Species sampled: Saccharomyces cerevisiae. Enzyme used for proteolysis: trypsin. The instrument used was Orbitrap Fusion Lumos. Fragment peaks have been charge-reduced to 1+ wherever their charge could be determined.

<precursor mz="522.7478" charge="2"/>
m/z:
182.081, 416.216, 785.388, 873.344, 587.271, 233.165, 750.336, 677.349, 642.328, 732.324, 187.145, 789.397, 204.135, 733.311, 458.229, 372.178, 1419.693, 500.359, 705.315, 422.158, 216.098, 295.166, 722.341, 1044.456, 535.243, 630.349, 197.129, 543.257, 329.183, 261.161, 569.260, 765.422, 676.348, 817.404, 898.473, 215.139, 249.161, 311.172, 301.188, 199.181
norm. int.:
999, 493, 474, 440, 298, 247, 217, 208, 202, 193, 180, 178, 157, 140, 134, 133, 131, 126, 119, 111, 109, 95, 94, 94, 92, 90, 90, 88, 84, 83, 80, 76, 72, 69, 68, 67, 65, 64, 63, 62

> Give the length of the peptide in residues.
8 residues long.

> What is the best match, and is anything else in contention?
NTLEEYIY, 0.99

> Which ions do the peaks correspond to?
182.081: y1
216.098: b2
295.166: y2
301.188: a3
311.172: b3-H2O
329.183: b3
372.178: int LEE
422.158: int EEY
458.229: b4
535.243: int LEEY
569.260: b5-H2O
587.271: b5
722.341: a6
732.324: b6-H2O
733.311: b6-NH3
750.336: b6

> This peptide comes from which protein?
Heat shock protein homolog SSE1 (SSE1, P32589), residues 572 to 579.

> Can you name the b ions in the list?
b2, b3, b4, b5 and b6.